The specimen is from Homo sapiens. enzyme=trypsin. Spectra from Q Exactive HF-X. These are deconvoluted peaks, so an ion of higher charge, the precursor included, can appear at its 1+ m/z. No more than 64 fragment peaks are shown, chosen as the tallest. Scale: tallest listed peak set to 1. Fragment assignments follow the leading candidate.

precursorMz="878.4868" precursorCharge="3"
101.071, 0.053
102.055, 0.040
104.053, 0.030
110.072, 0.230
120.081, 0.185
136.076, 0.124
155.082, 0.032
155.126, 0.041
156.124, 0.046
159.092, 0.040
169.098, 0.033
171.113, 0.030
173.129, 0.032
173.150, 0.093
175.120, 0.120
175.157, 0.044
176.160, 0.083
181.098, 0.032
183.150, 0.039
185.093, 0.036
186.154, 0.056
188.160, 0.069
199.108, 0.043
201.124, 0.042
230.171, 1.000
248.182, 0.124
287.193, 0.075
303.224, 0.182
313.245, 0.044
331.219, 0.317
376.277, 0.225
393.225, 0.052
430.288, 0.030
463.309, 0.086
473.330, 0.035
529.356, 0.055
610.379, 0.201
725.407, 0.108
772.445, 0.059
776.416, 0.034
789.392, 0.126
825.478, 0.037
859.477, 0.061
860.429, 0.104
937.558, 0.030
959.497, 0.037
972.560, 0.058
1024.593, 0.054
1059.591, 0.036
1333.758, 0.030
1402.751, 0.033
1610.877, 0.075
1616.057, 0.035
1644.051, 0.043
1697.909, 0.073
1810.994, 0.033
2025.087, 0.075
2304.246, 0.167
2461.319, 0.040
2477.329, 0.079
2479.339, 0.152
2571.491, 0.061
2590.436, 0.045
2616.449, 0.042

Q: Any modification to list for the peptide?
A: Yes, this peptide carries a TMT 6/10/11-plex tag on the N-terminus, a TMT 6/10/11-plex tag on K7 and a TMT 6/10/11-plex tag on K17.

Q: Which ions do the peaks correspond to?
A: 101.071 Q immonium; 102.055 E immonium; 104.053 M immonium; 120.081 F immonium; 230.171 whole tag; 303.224 a1+; 331.219 b1+; 376.277 y1+; 463.309 y2+; 610.379 y3+; 725.407 y4+; 937.558 y6+; 1024.593 y7+; 1333.758 b8+

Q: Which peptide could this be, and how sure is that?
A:
1. [TMT6plex]-TPMTSQK[TMT6plex]TFESLVDFSK[TMT6plex], probability 99%

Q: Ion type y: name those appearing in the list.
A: y1, y2, y3, y4, y6 and y7.

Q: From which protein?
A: Hydroxyacyl-coenzyme A dehydrogenase, mitochondrial (HADH, Q16836), residues 186 to 202.

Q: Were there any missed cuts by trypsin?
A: Missed sites: 1, after K7.

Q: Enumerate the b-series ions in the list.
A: b1 and b8.